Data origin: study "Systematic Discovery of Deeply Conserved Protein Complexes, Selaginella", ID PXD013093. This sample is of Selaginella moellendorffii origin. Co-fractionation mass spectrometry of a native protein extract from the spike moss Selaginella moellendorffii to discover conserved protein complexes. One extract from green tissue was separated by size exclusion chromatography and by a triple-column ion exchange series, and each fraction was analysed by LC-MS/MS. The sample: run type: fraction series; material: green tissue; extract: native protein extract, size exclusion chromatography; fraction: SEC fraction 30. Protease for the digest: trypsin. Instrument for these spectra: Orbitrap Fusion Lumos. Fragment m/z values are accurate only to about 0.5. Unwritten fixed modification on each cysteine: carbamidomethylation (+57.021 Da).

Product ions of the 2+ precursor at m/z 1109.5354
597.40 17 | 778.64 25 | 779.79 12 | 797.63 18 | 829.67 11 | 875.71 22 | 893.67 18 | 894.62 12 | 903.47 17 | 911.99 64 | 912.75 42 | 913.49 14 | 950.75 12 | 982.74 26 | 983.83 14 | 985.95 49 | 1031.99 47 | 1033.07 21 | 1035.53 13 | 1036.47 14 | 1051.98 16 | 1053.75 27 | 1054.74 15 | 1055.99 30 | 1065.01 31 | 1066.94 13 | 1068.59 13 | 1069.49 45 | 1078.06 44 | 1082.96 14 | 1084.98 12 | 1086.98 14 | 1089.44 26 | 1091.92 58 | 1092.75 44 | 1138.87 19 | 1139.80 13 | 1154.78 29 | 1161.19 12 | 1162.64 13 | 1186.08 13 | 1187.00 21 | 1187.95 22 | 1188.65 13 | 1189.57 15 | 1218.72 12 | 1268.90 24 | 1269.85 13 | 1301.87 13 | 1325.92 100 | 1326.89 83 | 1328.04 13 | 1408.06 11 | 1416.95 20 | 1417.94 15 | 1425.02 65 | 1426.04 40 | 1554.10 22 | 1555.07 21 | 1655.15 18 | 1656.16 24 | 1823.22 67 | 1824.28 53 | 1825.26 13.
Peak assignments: y5 at 597.40, y7 +SI at 797.63, y9 +AN at 982.74, y10 +A at 1053.75, y11 +T at 1154.78, y12 +N at 1268.90, y13 +G at 1325.92, y14 +V at 1425.02, y15 +E at 1554.10, y16 +T at 1655.15, y18 +PA at 1823.22, y18(2+) at 911.99, y19(2+) +M(+15.99) at 985.95, y20(2+) +T at 1036.47, b8 at 893.67, b9 +G at 950.75, b8-18 at 875.71, b12-18 at 1218.72, b8 iso1 at 894.62, y9 iso1 at 983.83, y10 iso1 at 1054.74, y12 iso1 at 1269.85, y13 iso1 at 1326.89, y14 iso1 at 1426.04, y15 iso1 at 1555.07, y18 iso1 at 1824.28
Ranked matches:
  FTM(+15.99)PATEVGNTAANSISSYIK	99%
Modifications: oxidation on M3
Bonds covered: 13 of 20
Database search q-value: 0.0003
Neutral mass: 2217.056 Da
Residues the ladder does not order: P4-A5, A13-N14, S15-I16, S17-K21